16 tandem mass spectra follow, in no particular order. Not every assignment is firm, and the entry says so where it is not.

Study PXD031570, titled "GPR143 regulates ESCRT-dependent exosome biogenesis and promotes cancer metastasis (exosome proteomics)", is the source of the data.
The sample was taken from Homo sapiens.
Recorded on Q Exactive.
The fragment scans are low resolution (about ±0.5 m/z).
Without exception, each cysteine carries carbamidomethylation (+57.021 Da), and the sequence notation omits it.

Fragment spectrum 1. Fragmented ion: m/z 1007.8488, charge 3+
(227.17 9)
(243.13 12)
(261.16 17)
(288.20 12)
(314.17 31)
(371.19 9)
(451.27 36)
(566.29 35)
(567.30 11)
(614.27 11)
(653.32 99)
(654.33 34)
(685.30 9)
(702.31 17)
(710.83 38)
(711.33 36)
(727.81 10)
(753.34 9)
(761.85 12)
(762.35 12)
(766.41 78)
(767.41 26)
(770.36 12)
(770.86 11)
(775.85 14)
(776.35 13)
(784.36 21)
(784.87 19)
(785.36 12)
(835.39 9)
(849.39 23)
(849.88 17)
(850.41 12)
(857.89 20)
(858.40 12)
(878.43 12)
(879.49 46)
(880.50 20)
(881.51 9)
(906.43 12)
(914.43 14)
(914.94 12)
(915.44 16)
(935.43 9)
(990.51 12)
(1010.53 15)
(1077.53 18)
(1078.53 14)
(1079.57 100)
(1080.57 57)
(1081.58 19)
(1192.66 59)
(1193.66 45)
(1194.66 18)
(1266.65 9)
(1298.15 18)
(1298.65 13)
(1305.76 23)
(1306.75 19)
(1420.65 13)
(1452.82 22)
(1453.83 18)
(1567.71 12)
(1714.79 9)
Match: unidentified

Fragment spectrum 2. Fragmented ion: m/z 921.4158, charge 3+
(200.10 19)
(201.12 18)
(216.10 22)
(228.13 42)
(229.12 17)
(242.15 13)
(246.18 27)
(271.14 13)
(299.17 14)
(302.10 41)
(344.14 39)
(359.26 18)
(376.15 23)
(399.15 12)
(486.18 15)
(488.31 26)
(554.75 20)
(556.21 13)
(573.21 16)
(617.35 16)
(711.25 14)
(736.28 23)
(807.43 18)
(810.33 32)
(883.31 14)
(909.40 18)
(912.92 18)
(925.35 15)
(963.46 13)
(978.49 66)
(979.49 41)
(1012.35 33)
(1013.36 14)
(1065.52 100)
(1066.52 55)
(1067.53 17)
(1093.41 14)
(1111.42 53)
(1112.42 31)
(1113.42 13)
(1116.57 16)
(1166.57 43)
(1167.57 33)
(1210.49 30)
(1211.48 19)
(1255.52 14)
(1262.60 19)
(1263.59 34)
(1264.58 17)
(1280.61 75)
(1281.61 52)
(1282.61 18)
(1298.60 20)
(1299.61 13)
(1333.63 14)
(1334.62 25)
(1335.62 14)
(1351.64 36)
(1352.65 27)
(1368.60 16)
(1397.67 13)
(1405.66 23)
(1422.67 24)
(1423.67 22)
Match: unidentified

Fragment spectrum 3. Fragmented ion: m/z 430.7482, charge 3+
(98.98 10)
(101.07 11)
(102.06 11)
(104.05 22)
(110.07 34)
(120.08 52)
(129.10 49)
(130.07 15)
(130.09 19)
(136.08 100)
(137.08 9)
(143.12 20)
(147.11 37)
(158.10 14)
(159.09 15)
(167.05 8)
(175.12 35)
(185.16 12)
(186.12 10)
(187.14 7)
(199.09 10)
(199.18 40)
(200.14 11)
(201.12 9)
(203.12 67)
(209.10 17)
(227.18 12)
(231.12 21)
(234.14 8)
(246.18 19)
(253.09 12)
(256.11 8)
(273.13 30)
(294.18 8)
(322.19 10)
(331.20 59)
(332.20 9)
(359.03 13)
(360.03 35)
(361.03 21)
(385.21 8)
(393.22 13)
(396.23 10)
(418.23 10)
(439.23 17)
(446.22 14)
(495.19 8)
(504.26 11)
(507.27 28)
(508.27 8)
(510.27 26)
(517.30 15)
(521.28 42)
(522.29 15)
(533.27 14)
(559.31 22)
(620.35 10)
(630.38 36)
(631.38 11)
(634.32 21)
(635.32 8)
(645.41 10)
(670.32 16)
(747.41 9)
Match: unidentified

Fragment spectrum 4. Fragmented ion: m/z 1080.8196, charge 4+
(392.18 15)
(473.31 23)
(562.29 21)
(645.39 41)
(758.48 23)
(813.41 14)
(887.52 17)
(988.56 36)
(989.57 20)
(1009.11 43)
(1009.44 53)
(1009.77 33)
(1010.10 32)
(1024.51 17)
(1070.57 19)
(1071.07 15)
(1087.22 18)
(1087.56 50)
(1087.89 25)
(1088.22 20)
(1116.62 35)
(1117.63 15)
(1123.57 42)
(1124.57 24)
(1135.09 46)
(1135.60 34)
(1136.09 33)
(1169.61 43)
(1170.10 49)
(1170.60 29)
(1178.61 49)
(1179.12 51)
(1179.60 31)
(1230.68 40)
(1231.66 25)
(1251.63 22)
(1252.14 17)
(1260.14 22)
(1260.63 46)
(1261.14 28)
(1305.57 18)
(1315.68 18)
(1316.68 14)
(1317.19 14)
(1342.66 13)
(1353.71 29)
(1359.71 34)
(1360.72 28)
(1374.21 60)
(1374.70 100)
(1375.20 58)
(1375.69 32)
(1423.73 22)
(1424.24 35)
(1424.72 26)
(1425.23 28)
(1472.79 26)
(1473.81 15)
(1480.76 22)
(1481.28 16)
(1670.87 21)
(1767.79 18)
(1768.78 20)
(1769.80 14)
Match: no reliable match

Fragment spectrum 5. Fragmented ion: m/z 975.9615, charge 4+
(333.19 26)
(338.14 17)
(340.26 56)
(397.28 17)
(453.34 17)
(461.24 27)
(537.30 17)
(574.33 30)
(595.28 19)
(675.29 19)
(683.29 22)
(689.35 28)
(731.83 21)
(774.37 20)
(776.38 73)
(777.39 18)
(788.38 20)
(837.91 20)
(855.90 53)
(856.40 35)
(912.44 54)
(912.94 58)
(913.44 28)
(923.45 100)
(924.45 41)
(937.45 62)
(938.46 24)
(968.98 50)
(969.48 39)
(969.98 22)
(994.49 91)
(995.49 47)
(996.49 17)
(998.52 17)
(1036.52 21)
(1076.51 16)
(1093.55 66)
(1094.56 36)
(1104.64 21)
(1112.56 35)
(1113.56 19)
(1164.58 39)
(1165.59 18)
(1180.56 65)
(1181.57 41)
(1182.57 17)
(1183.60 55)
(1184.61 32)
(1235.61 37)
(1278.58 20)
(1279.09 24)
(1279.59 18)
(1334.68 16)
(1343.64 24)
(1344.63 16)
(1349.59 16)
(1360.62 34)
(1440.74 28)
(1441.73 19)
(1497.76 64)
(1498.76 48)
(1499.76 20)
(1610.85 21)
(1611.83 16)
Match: unidentified

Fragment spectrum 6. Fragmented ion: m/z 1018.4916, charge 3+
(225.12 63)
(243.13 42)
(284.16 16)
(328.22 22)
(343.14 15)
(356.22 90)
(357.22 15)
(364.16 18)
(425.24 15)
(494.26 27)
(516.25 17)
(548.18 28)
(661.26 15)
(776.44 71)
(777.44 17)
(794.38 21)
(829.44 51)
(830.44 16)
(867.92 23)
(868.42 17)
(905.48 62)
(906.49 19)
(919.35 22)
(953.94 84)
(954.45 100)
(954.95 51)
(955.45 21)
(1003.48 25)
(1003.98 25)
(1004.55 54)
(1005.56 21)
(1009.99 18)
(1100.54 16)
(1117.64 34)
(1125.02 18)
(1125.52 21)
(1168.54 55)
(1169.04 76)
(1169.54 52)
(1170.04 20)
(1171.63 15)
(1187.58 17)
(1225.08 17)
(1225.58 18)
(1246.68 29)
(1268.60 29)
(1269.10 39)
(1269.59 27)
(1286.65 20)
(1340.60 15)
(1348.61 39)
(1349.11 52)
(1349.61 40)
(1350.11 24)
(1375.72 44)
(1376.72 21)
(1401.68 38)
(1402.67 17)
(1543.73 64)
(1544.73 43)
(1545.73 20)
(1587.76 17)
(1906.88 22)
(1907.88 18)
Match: unidentified

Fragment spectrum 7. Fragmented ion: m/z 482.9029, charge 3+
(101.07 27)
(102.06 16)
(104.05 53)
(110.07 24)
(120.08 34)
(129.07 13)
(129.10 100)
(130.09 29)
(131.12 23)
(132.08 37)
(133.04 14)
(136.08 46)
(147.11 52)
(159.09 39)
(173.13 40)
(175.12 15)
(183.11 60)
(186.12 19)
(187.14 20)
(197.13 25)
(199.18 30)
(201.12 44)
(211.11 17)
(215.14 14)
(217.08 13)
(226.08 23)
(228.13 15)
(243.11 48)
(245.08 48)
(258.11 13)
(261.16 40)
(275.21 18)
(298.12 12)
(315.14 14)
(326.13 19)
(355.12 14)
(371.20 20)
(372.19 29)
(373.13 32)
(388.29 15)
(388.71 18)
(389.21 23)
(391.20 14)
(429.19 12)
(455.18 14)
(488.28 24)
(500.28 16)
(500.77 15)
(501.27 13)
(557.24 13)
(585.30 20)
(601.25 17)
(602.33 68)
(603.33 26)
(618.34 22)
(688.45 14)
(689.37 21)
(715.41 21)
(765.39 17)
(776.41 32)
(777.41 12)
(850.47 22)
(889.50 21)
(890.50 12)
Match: not identified

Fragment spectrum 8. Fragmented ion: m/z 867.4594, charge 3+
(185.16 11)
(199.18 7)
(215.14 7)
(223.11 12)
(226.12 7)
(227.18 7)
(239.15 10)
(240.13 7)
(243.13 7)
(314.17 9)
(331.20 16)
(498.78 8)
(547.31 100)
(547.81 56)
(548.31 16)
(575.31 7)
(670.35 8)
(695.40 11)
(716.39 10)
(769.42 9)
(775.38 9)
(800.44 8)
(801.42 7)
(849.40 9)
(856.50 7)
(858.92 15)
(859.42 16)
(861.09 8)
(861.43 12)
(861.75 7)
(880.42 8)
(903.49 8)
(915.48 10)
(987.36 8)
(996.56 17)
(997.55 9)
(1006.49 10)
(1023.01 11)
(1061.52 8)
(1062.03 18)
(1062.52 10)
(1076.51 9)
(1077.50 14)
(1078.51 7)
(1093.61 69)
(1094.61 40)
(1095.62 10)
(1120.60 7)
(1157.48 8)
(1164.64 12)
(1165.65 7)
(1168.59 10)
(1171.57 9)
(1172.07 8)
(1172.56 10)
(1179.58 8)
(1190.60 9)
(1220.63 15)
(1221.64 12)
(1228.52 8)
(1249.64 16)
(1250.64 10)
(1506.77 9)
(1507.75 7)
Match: unidentified

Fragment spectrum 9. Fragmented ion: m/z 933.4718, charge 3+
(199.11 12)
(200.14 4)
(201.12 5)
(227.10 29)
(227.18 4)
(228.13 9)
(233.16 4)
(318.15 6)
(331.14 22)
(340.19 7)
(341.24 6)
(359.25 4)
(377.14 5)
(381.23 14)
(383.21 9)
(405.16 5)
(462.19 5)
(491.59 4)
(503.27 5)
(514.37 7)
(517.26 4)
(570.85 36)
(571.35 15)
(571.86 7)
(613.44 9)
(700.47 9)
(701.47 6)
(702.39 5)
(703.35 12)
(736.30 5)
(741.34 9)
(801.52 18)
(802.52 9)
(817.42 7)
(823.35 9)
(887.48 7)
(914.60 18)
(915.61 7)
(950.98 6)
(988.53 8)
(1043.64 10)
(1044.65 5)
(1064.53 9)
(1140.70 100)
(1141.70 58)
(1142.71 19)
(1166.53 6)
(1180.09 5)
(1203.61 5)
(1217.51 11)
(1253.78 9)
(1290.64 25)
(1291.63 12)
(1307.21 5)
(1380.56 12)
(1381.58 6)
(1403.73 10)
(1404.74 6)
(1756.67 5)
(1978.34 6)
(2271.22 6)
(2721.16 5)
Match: unassigned

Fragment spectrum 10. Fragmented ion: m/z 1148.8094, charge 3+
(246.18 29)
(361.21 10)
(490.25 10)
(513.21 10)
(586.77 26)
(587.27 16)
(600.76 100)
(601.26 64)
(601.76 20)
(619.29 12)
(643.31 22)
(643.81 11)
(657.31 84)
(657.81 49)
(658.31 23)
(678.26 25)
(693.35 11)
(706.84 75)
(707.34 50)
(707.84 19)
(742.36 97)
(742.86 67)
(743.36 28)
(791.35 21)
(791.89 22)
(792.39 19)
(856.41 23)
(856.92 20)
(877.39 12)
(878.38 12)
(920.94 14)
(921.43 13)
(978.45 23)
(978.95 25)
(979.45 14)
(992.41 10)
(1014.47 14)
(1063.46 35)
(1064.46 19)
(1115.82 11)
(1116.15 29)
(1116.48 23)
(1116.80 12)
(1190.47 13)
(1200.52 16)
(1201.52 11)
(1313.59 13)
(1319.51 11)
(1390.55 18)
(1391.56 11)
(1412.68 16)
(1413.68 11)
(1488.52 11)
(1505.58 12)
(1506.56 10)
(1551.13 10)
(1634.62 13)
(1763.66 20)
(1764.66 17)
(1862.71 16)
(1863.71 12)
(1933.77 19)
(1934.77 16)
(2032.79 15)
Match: unknown

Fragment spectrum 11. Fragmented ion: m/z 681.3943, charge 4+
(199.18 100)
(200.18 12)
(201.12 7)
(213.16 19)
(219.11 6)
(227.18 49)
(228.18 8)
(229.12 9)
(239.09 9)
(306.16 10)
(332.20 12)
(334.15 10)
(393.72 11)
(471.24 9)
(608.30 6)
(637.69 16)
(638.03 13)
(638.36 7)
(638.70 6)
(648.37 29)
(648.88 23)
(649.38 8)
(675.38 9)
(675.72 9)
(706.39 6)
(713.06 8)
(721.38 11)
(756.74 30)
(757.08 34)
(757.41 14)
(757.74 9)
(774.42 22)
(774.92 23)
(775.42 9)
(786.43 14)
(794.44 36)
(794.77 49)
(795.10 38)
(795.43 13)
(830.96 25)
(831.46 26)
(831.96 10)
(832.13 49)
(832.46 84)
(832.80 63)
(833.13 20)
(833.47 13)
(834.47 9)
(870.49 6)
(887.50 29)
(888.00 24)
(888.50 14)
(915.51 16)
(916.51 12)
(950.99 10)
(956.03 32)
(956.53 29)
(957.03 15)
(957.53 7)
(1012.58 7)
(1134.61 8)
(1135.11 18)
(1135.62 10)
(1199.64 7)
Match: no reliable match

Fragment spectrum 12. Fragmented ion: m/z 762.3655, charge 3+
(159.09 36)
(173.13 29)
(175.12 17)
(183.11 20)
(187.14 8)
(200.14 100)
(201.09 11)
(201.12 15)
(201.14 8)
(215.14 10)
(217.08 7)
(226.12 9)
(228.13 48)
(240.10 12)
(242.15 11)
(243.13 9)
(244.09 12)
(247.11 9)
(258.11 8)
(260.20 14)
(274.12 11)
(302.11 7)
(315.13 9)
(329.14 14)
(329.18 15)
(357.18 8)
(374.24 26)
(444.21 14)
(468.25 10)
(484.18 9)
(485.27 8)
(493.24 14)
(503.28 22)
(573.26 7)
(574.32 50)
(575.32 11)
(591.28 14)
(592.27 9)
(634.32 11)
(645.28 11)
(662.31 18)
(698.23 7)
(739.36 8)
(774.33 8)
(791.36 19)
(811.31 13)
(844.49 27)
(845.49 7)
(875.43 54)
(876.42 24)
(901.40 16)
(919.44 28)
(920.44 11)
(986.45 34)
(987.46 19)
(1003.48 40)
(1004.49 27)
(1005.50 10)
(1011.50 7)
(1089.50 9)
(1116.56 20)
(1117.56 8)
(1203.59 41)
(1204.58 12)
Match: Y[Phospho]LKM[Oxidation]ENEQYLETMVKLR selected as M+1
P(correct): 65%
Other possibilities: Y[Phospho]LKMENEQYLETM[Oxidation]VKLR selected as M+1 (30%)
The peaks do not settle the modification site.
Peak assignments under the best match: 175.12 [y1], 258.11 [y4 2+], 329.18 [a2], 357.18 [b2], 374.24 [y6 2+], 468.25 [b3-NH3], 875.43 [b6], 986.45 [b7-H2O], 987.46 [b7-H2O 13C]

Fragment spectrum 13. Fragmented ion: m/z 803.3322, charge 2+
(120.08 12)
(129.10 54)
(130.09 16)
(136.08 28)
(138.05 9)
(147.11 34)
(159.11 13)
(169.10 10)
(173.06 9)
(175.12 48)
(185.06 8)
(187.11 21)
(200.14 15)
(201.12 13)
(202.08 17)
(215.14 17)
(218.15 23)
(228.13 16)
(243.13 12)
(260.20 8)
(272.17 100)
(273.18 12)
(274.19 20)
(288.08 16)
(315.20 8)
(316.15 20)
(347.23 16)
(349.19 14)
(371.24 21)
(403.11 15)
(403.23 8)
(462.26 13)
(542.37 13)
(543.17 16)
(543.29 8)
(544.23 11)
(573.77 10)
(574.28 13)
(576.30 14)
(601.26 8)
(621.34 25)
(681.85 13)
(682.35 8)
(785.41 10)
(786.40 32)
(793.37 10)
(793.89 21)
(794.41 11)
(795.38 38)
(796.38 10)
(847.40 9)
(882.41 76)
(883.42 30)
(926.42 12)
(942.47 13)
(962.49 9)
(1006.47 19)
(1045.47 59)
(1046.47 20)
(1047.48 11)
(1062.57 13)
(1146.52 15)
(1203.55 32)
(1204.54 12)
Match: [Acetyl]-SEGSMSTDKRET[Phospho]R
P(correct): 45%
Other possibilities: [Acetyl]-SEGSMST[Phospho]DKRETR (35%); [Acetyl]-SEGSMS[Phospho]TDKRETR (5%)
The peaks do not settle the modification site.
Peak assignments under the best match: 175.12 [y1], 288.08 [a3], 316.15 [b3], 403.11 [b4], 621.34 [b6], 786.40 [y6-H3PO4], 794.41 [parent-H2O 2+], 1203.55 [y9], 1204.54 [y9 13C]

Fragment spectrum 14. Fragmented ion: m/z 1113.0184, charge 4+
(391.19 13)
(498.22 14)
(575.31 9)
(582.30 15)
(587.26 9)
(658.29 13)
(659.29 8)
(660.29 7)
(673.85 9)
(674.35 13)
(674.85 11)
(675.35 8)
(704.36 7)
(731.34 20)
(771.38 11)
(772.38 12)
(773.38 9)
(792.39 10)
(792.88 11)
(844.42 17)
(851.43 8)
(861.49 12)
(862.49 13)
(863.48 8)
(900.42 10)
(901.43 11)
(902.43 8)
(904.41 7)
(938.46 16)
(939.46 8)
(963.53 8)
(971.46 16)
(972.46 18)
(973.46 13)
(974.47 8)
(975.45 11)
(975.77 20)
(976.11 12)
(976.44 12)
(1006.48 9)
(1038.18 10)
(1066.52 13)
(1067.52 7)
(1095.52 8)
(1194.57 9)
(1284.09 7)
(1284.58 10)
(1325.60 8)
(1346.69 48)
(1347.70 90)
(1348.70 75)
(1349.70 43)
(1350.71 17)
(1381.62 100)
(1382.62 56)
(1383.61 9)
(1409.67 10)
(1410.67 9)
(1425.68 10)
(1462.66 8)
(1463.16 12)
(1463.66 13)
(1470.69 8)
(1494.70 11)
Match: unassigned

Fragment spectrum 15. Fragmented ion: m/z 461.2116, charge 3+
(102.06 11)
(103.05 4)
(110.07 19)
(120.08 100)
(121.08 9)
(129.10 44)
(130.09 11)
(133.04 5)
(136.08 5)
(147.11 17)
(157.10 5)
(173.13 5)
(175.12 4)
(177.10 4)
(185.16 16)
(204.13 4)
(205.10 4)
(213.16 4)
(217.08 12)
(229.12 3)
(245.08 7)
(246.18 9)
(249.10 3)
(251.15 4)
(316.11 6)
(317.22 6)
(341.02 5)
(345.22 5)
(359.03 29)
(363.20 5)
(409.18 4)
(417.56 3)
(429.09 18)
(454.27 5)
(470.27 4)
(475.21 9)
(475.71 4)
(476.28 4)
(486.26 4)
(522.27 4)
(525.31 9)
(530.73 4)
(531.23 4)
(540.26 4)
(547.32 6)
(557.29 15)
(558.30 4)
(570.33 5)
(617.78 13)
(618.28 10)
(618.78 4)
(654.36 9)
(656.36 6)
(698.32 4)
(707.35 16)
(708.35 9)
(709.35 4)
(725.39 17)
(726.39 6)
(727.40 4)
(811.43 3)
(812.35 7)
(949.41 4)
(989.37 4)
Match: [Acetyl]-NSGQKPS[Phospho]ELNGK selected as M+1
P(correct): 98%
Other possibilities: none
Peak assignments: 129.10 [a1 or y1-H2O], 147.11 [y1], 157.10 [b1], 204.13 [y2], 429.09 [b4], 475.71 [b8 2+], 557.29 [b5], 558.30 [b5 13C], 617.78 [b11 2+], 654.36 [b6]

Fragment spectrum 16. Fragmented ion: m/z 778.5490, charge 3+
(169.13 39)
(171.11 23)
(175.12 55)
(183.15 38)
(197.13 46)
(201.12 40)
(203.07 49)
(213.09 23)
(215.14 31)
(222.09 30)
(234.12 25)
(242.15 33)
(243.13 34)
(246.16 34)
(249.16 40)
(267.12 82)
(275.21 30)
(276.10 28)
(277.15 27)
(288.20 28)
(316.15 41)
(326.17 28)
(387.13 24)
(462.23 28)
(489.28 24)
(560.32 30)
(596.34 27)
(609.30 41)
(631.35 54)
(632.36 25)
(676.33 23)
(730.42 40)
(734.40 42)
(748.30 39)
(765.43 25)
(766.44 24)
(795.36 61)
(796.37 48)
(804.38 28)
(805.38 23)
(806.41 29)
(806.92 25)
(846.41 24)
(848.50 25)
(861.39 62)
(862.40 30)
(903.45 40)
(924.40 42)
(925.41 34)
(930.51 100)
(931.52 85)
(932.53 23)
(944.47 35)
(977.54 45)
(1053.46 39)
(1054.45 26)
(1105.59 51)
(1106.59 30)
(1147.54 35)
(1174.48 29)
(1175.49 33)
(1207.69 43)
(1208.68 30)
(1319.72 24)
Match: no confident match